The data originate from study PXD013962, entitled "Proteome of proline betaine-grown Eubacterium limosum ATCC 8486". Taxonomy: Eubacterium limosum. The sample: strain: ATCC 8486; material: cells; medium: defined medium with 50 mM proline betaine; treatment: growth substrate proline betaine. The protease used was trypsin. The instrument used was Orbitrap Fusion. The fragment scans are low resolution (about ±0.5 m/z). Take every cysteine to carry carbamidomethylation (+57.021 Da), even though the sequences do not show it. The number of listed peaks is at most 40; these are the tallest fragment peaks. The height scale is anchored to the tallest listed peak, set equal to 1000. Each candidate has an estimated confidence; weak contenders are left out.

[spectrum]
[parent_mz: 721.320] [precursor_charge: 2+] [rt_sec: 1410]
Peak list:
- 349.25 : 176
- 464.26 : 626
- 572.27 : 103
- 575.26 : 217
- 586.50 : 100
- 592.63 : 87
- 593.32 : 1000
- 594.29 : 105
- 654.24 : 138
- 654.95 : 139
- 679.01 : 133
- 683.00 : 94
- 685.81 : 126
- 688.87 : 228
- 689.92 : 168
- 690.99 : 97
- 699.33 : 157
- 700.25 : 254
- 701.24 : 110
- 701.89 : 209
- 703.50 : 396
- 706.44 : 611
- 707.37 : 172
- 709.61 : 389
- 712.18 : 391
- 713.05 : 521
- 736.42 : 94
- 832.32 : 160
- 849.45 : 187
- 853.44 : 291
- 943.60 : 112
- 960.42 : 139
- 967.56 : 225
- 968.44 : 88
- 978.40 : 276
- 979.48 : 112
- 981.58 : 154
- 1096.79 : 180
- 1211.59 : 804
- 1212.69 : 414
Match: TEDENFIEN(+0.98)TTK, very strong, 98%
Chemical formula: C60H92N14O27
Calculated mass: 1440.6256 Da
Cleavages seen: 7 of 11
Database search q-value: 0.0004
Protein's organism: Eubacterium limosum
Precursor neutral mass: 1440.625 Da
Order taken from the database: T1-E2, D3-E4, T10-K12
Peak assignments:
349.25 y3
464.26 y4
593.32 y5
706.44 y6
853.44 y7
967.56 y8
1211.59 y10
736.42 b6
849.45 b7
978.40 b8
575.26 y5-18
572.27 b5-17
832.32 b7-17
960.42 b8-18
712.18 precursor-18(2+)
594.29 y5 isotope
707.37 y6 isotope
968.44 y8 isotope
979.48 b8 isotope
1212.69 y10 isotope